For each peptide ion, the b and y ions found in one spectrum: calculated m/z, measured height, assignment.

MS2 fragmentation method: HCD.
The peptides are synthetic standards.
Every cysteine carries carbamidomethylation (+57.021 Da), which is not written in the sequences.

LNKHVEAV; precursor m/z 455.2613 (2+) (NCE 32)
m=118.086;h=9999 <y(1)>
m=189.123;h=9398 <y(2)>
m=228.134;h=1899 <b(2)>
m=247.148;h=600 <b(4)++>
m=296.682;h=1300 <b(5)++>
m=318.166;h=600 <y(3)>
m=356.229;h=900 <b(3)>
m=361.203;h=5297 <b(6)++>
m=396.722;h=5400 <b(7)++>
m=398.719;h=3200 <y(7)++>
m=493.288;h=2199 <b(4)>
m=554.293;h=3300 <y(5)>
m=592.357;h=3999 <b(5)>
m=682.388;h=4599 <y(6)>
m=721.399;h=4899 <b(6)>
m=792.436;h=3100 <b(7)>
m=796.431;h=5698 <y(7)>

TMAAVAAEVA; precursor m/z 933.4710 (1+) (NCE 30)
m=233.095;h=1500 <b(2)>
m=304.133;h=5297 <b(3)>
m=375.170;h=9999 <b(4)>
m=474.238;h=4799 <b(5)>
m=545.275;h=3701 <b(6)>
m=616.312;h=2199 <b(7)>
m=745.355;h=2600 <b(8)>

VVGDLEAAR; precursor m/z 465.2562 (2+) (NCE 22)
m=199.144;h=3401 <b(2)>
m=256.166;h=200 <b(3)>
m=317.193;h=300 <y(3)>
m=371.193;h=200 <b(4)>
m=415.722;h=700 <y(8)++>
m=446.236;h=600 <y(4)>
m=484.277;h=100 <b(5)>
m=559.320;h=600 <y(5)>
m=674.347;h=400 <y(6)>
m=731.368;h=9999 <y(7)>
m=830.437;h=900 <y(8)>

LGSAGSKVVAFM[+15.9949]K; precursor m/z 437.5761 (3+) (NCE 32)
m=147.113;h=3942 <y(1)>
m=171.113;h=5776 <b(2)>
m=258.145;h=1127 <b(3)>
m=294.148;h=5493 <y(2)>
m=419.746;h=563 <y(7)++>
m=441.217;h=3662 <y(3)>
m=463.262;h=563 <y(8)++>
m=491.773;h=2676 <y(9)++>
m=512.254;h=6054 <y(4)>
m=527.292;h=2534 <y(10)++>
m=570.808;h=3662 <y(11)++>
m=599.318;h=9999 <y(12)++>
m=601.330;h=704 <b(7)>
m=611.322;h=5912 <y(5)>
m=700.399;h=1549 <b(8)>
m=710.391;h=4226 <y(6)>
m=838.486;h=986 <y(7)>
m=925.518;h=704 <y(8)>
m=982.539;h=1549 <y(9)>
m=1053.576;h=282 <y(10)>

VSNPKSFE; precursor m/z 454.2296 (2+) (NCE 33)
m=148.060;h=2400 <y(1)>
m=187.108;h=2199 <b(2)>
m=295.129;h=400 <y(2)>
m=301.151;h=100 <b(3)>
m=304.158;h=600 <y(5)++>
m=361.179;h=200 <y(6)++>
m=382.161;h=300 <y(3)>
m=510.256;h=1899 <y(4)>
m=607.309;h=9999 <y(5)>
m=613.330;h=400 <b(6)>
m=721.352;h=1700 <y(6)>
m=760.399;h=100 <b(7)>
m=808.384;h=2800 <y(7)>

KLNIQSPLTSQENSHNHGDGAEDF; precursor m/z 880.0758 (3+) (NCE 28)
m=166.086;h=9999 <y(1)>
m=242.186;h=4545 <b(2)>
m=281.113;h=9999 <y(2)>
m=356.229;h=4091 <b(3)>
m=410.156;h=3183 <y(3)>
m=469.313;h=3183 <b(4)>
m=498.298;h=2273 <b(9)++>
m=597.372;h=4091 <b(5)>
m=650.253;h=2273 <y(12)++>
m=684.404;h=8182 <b(6)>
m=710.263;h=2727 <y(7)>
m=847.322;h=3183 <y(8)>
m=872.843;h=6366 <y(16)++>
m=894.541;h=6820 <b(8)>
m=896.453;h=4091 <b(16)++>
m=961.365;h=2727 <y(9)>
m=964.982;h=3183 <b(17)++>
m=977.912;h=9091 <y(18)++>
m=993.493;h=4091 <b(18)++>
m=1021.428;h=5454 <y(19)++>
m=1051.006;h=8182 <b(19)++>
m=1115.036;h=2727 <b(21)++>
m=1141.999;h=3637 <y(21)++>
m=1179.557;h=3637 <b(22)++>
m=1199.021;h=3183 <y(22)++>
m=1237.071;h=4091 <b(23)++>

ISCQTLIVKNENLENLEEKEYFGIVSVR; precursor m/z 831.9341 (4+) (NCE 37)
m=175.119;h=4099 <y(1)>
m=201.123;h=3100 <b(2)>
m=274.187;h=800 <y(2)>
m=361.154;h=600 <b(3)>
m=361.219;h=4099 <y(3)>
m=460.288;h=4599 <y(4)>
m=489.213;h=400 <b(4)>
m=573.372;h=1600 <y(5)>
m=590.260;h=1800 <b(5)>
m=599.335;h=1999 <y(10)++>
m=630.393;h=9701 <y(6)>
m=663.856;h=500 <y(11)++>
m=703.344;h=1500 <b(6)>
m=777.462;h=8398 <y(7)>
m=784.920;h=600 <y(13)++>
m=804.080;h=300 <y(20)+++>
m=816.428;h=300 <b(7)>
m=841.941;h=800 <y(14)++>
m=906.462;h=1500 <y(15)++>
m=912.492;h=400 <y(23)+++>
m=915.497;h=300 <b(8)>
m=940.525;h=9999 <y(8)>
m=946.175;h=200 <y(24)+++>
m=963.004;h=700 <y(16)++>
m=1020.026;h=700 <y(17)++>
m=1069.568;h=8798 <y(9)>
m=1084.547;h=800 <y(18)++>
m=1141.569;h=1700 <y(19)++>
m=1197.663;h=4599 <y(10)>
m=1205.616;h=1700 <y(20)++>
m=1255.150;h=1500 <y(21)++>
m=1311.692;h=600 <y(22)++>
m=1326.705;h=2900 <y(11)>
m=1400.720;h=200 <b(12)>
m=1418.758;h=200 <y(24)++>
m=1455.748;h=2700 <y(12)>
m=1568.832;h=700 <y(13)>
m=1682.875;h=1100 <y(14)>
m=1811.917;h=700 <y(15)>

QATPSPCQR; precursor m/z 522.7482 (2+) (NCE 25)
m=175.119;h=300 <y(1)>
m=200.103;h=2900 <b(2)>
m=280.634;h=400 <y(4)++>
m=301.151;h=2700 <b(3)>
m=303.178;h=100 <y(2)>
m=372.677;h=7402 <y(6)++>
m=423.200;h=2900 <y(7)++>
m=560.261;h=3601 <y(4)>
m=647.293;h=900 <y(5)>
m=744.346;h=9999 <y(6)>
m=845.393;h=3100 <y(7)>
m=916.431;h=400 <y(8)>